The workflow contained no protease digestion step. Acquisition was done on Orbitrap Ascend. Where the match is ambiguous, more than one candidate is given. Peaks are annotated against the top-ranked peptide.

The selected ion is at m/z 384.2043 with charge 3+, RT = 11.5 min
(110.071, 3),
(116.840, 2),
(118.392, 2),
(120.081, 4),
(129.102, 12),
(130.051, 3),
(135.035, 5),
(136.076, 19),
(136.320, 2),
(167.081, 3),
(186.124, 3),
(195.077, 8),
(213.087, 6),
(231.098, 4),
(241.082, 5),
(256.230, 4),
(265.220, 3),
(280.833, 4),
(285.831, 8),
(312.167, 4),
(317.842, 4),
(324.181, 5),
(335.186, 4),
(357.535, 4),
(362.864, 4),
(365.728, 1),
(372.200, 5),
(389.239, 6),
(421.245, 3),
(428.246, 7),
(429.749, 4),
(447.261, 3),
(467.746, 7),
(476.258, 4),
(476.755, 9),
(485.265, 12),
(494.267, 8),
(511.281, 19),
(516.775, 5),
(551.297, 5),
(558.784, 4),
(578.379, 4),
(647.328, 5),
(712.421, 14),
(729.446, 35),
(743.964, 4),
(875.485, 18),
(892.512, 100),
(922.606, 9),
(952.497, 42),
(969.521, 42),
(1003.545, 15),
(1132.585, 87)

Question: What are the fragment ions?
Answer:
| m/z | ion |
|---|---|
| 551.297 | y4 |
| 892.512 | y7 +GKR |
| 511.281 | y8^2 +E |
| 428.246 | b7^2 |
| 969.521 | b8 +N |
| 485.265 | b8^2 |
| 875.485 | y7-17 |
| 1003.545 | y8-18 |
| 241.082 | b2-18 |
| 952.497 | b8-17 |
| 476.258 | b8-18^2 |
| 476.755 | b8-17^2 |
| 231.098 | a2 |
| 186.124 | internal-GK |
| 136.076 | imm. Y |

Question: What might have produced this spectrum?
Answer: EEGKRVRNY (prob. 0.99)

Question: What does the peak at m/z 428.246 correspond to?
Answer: The signal at m/z 428.246 is annotated b7^2: the first 7 residues (EEGKRVR), charge 2+.

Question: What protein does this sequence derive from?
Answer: N-terminal Xaa-Pro-Lys N-methyltransferase 1 (NTMT1, Q9BV86), residues 106 to 114.